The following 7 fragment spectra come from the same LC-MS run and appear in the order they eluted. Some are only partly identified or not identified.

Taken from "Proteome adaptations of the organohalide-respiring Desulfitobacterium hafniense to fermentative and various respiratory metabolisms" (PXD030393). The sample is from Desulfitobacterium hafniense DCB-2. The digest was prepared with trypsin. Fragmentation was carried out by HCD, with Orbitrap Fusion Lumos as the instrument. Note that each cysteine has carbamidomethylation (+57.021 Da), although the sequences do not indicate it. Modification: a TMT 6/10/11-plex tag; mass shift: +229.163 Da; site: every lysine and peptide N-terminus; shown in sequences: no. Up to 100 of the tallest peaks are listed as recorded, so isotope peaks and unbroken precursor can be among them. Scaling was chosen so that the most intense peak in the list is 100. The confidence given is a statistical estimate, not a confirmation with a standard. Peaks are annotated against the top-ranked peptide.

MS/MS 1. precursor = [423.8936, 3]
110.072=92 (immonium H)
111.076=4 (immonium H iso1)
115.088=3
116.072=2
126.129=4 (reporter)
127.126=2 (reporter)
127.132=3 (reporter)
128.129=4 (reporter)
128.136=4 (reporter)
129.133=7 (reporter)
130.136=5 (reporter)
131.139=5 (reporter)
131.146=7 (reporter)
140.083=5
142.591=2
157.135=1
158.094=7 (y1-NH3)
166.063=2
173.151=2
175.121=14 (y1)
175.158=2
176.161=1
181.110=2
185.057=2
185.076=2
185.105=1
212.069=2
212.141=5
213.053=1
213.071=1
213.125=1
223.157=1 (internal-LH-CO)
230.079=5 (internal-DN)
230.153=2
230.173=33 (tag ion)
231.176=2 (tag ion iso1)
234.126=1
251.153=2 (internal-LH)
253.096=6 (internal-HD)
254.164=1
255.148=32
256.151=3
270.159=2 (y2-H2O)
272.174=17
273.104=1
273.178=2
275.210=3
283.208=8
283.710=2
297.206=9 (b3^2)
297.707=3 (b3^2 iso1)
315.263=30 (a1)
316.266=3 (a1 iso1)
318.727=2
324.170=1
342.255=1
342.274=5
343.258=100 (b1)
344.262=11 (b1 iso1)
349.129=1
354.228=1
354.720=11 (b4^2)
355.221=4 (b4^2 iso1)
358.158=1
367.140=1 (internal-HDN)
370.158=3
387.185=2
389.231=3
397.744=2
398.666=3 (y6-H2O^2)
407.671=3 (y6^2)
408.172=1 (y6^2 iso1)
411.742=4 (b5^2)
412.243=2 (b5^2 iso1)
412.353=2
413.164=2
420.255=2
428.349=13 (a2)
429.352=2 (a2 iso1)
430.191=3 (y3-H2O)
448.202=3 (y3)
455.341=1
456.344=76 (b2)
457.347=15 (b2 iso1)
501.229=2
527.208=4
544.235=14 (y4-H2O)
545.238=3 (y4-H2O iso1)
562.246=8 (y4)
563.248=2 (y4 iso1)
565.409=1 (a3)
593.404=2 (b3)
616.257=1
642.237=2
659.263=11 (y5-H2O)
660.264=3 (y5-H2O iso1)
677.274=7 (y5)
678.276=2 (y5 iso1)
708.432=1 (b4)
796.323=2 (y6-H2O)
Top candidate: LLHDNCP(ox)R
Probability: 80%
Close rivals: other [20%]
Neutral mass: 1268.659 Da

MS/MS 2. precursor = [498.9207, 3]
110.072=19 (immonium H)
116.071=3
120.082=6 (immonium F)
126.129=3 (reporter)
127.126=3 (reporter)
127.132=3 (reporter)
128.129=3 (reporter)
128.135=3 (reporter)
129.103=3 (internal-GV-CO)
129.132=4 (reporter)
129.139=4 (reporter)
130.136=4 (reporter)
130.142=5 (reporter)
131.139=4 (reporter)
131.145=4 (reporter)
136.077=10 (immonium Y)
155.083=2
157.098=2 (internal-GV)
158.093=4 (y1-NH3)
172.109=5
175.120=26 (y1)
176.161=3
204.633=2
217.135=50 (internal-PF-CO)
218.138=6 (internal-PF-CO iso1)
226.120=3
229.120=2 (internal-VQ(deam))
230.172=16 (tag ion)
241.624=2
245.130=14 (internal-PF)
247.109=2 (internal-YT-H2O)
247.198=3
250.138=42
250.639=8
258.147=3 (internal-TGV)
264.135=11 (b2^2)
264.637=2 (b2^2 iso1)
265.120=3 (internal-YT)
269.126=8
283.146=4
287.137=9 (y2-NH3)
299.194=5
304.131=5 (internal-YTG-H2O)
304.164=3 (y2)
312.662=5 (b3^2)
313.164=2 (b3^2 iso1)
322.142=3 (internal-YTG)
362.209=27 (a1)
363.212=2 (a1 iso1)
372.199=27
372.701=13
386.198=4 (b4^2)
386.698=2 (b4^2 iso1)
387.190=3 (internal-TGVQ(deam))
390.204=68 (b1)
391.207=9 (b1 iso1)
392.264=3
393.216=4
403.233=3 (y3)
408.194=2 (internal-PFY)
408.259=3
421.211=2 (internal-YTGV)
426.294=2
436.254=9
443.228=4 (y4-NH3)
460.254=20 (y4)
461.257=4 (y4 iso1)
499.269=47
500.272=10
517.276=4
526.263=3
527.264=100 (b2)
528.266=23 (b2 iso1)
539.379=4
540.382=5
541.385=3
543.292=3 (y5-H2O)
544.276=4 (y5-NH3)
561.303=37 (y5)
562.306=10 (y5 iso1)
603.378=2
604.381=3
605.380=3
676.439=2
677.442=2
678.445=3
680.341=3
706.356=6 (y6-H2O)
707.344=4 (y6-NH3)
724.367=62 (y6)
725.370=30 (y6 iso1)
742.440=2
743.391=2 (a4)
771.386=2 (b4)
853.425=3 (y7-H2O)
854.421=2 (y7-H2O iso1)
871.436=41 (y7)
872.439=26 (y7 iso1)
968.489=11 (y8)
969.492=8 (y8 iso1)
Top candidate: CHPFYTGVQ(deam)R
Probability: 99%
Elemental formula: C64[13C]4H100N17[15N]O18S | Neutral mass: 1493.740 Da

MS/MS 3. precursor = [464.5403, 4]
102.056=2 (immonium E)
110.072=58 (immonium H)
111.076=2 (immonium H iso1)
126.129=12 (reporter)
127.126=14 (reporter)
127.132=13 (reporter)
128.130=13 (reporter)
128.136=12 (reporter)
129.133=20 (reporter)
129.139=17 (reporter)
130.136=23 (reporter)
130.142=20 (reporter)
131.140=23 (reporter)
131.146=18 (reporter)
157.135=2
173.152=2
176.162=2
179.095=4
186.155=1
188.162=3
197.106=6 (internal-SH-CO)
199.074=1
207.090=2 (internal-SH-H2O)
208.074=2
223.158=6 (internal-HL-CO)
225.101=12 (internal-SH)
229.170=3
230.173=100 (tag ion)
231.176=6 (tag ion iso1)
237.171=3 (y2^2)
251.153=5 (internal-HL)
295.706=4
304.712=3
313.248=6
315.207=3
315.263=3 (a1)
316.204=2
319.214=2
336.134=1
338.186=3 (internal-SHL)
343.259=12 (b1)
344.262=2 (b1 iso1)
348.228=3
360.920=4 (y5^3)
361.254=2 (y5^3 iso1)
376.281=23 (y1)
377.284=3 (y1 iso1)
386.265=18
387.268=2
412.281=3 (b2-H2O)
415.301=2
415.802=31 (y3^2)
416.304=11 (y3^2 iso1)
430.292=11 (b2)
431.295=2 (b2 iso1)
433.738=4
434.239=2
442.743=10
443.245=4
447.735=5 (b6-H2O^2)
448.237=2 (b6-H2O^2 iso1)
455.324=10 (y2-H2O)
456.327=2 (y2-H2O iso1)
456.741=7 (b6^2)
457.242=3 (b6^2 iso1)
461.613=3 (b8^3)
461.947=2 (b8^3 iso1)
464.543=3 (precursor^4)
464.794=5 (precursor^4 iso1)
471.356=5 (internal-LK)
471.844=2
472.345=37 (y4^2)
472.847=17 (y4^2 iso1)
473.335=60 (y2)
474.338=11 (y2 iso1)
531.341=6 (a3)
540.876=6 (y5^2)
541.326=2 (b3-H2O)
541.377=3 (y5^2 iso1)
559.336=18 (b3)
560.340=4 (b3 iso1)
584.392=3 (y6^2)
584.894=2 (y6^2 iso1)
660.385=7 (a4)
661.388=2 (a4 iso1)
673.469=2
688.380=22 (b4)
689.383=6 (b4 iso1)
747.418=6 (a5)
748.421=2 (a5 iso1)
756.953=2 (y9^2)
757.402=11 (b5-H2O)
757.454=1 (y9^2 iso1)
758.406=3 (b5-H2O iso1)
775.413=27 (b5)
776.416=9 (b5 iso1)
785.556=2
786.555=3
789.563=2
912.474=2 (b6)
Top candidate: ISEESHLKPK
Probability: 99%
Elemental formula: C75[13C]12H146N17[15N]3O23 | Neutral mass: 1854.132 Da

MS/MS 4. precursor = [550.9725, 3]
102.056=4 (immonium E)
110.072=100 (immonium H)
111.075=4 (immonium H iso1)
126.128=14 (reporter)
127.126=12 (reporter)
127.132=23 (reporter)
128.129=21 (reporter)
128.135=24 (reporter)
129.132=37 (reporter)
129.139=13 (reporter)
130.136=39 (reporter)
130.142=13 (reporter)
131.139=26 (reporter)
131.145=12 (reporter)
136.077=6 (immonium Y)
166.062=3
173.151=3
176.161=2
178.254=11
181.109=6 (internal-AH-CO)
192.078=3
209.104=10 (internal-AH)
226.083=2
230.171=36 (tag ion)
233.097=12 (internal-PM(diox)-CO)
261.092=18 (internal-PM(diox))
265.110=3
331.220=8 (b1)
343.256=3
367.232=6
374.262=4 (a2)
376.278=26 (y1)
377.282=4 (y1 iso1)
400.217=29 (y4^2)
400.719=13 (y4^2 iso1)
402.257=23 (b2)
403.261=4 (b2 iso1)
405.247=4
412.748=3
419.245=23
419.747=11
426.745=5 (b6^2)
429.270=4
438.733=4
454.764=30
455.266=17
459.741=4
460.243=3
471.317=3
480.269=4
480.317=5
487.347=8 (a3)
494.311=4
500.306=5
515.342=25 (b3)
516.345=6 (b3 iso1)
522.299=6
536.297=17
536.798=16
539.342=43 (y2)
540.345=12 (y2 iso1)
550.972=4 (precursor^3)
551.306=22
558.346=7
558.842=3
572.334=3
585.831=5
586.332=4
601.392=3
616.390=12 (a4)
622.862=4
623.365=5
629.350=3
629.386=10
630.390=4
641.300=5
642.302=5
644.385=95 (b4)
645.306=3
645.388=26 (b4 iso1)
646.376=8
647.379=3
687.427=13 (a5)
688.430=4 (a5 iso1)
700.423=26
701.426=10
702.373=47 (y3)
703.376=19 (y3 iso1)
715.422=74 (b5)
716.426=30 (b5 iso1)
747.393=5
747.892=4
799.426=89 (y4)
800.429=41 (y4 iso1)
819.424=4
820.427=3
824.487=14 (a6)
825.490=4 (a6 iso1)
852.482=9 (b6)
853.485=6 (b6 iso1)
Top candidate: TALEAHPM(diox)YK
Probability: 90%
Elemental formula: C68[13C]8H121N15[15N]2O21S | Neutral mass: 1649.896 Da

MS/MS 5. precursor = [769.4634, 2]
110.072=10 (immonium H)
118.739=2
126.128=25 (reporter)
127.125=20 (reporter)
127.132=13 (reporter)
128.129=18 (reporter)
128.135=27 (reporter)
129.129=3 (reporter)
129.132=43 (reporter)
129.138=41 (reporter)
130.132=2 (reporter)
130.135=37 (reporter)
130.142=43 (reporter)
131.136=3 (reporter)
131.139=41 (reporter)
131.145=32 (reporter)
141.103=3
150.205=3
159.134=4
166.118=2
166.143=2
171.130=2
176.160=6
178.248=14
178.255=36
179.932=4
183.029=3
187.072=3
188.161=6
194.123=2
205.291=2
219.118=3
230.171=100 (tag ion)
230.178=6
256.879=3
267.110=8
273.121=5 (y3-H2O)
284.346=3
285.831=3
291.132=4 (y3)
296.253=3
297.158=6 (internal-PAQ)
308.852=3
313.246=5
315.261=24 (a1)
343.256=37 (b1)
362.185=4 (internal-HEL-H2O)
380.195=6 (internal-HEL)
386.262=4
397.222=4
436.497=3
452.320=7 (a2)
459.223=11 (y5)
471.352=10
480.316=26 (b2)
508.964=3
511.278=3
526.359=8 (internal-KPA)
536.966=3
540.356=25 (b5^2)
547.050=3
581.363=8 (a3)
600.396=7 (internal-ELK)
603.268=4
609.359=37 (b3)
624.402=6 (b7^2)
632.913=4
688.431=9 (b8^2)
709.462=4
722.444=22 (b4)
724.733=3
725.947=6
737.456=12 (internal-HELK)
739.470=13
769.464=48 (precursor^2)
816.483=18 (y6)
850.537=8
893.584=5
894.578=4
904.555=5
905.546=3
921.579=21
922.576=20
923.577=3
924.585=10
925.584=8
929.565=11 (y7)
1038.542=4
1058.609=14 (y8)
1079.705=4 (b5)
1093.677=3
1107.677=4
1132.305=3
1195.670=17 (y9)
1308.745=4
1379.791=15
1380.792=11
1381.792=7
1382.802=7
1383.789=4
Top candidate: LHELKPAQGS
Probability: 99%
Elemental formula: C63[13C]8H118N16[15N]2O19 | Neutral mass: 1536.912 Da

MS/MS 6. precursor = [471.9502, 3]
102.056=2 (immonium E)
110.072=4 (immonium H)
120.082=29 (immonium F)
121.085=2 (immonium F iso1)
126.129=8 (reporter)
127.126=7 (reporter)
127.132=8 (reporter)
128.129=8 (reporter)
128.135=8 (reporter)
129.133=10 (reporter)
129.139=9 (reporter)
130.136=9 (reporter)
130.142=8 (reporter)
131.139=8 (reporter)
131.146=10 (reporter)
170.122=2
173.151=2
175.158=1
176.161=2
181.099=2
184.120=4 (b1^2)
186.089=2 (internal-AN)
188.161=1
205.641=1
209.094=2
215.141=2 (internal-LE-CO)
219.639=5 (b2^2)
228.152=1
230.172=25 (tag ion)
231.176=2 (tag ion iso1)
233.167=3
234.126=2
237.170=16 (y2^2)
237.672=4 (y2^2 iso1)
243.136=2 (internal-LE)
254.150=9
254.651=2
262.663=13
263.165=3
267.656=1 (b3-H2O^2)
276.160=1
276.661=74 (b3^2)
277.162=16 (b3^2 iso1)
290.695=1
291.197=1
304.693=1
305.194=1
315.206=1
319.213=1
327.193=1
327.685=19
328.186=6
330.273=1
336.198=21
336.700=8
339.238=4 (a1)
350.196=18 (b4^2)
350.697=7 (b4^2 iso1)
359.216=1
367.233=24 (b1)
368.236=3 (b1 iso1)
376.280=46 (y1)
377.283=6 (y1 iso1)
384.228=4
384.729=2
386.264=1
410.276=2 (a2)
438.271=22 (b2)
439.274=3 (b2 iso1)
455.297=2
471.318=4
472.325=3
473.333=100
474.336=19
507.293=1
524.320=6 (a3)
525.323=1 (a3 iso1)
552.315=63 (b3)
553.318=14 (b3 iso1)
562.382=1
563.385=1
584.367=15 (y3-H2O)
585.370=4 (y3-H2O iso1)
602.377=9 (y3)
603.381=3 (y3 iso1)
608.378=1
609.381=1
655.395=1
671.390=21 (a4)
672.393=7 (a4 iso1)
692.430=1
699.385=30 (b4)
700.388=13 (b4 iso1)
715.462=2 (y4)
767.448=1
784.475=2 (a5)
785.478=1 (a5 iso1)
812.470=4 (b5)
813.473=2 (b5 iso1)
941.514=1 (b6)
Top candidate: HANFLEPK
Probability: 99%
Elemental formula: C60[13C]8H106N14[15N]2O16 | Neutral mass: 1412.829 Da

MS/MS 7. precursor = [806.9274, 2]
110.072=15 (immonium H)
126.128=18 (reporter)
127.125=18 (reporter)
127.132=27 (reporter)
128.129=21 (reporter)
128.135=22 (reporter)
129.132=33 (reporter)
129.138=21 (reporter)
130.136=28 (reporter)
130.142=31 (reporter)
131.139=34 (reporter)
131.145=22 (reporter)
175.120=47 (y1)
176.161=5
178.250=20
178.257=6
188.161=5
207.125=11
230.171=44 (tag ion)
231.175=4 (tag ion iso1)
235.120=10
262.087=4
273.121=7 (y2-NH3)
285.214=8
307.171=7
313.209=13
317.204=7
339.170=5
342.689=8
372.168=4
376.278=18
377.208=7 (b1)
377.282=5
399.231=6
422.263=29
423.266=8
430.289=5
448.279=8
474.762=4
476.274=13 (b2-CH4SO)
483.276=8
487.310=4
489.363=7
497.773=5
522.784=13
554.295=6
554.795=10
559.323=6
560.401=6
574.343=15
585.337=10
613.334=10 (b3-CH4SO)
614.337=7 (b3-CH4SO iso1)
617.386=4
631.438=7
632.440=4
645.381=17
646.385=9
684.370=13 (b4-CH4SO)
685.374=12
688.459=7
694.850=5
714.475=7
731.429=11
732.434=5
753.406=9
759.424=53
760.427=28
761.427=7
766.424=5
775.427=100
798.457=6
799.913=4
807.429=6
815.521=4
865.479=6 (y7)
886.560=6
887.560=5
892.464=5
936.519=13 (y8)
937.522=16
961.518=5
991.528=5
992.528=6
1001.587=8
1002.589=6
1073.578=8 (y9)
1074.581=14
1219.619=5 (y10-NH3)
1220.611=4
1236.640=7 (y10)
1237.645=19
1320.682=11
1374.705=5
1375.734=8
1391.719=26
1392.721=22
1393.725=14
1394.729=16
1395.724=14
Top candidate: M(ox)YHAIYTVVDR
Probability: 90%
Elemental formula: C70[13C]4H114N17[15N]O20S | Neutral mass: 1611.840 Da